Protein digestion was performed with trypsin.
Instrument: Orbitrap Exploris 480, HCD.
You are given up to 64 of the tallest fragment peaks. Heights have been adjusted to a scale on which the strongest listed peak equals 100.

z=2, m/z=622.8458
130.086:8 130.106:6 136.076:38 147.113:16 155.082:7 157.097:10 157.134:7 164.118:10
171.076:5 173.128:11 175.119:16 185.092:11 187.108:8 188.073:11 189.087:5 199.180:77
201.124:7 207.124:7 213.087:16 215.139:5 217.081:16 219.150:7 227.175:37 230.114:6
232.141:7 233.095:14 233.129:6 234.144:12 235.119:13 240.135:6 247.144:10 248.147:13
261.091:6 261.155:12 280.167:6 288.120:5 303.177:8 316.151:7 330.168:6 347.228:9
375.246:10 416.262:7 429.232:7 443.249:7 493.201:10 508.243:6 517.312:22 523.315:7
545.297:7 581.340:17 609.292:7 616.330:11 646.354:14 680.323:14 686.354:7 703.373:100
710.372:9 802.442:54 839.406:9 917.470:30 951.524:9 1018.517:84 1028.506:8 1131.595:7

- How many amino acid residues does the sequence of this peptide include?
  Peptide length = 12 residues.

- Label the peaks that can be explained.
  - y1 +R, 175.119
- y2 +G, 232.141
- y3 +A, 303.177
- y4 +L, 416.262
- y5 +T, 517.312
- y6 +E, 646.354
- y7 +G, 703.373
- y8 +V, 802.442
- y9 +D, 917.470
- y10 +T, 1018.517
- y11 +L, 1131.595
- b2 +LL, 227.175
- b4 +TD, 443.249
- y7-NH3, 686.354
- b7-H2O, 710.372
- a2, 199.180
- int. VG, 157.097
- int. TD-CO, 189.087
- int. LT, 215.139
- int. TD, 217.081
- int. GET, 288.120
- int. TDV, 316.151
- int. LTD, 330.168
- int. LTDV, 429.232

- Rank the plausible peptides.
  LLTDVGETLAGR
Match probability: 99%
Runners-up: nothing close

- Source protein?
  Molybdopterin-synthase adenylyltransferase (moeB, Q1LRU1), residues 210 to 221.

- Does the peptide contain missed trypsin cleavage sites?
  Count: 0.

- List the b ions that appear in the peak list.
  b2 and b4.

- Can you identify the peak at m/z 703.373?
  It is y7 at m/z 703.373: the last 7 residues (GETLAGR), charge 1+.